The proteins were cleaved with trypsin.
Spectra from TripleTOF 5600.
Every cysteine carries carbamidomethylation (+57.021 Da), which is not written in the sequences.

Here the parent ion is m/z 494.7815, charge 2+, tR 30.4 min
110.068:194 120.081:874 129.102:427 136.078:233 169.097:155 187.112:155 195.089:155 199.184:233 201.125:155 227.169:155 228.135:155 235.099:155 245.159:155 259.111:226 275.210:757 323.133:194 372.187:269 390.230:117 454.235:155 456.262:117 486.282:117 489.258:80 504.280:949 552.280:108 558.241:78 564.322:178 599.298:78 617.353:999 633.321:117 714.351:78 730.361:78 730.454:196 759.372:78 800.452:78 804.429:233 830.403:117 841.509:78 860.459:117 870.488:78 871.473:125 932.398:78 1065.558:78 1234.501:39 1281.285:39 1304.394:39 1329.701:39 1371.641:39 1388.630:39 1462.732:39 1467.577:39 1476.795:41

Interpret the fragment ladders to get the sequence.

The neutral mass is 987.548 Da for the 2+ precursor at m/z 494.7815.

y ions read from the C-terminal end; the starting point is water plus a proton (19.018):
y2 275.210: +256.192 = maybe K + K
y3 390.230: +115.020 = D
y4 504.280: +114.050 = N
y5 617.353: +113.073 = L/I
y6 730.454: +113.101 = L/I
Spacing between the final y ion and MH+: 258.10 = maybe E + E

From a start of one proton (1.007), the b ions read from the N-terminal end:
b2 259.111: +258.104 = maybe E + E
b3 372.187: +113.076 = L/I
b(n) 714.351: +342.164 = perhaps R + W (order unknown)
From the last b ion to the whole peptide (MH+, less water): 256.19 = maybe K + K

Sequence with mass gaps: [258.104]LLND[256.192]. L stands for leucine or isoleucine, which have the same mass.

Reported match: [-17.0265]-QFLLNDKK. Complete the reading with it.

The gap of 258.104 is [-17.0265]-QF, calculated 258.100.
The gap of 256.192 is KK, calculated 256.190.
Peptide mass: 987.539 Da (calculated).

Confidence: 0.90
Matched peaks:
275.210 y2
390.230 y3
504.280 y4
617.353 y5
730.454 y6
259.111 b2
372.187 b3
714.351 b6
129.102 y1-H2O
228.135 int. LN
120.081 imm F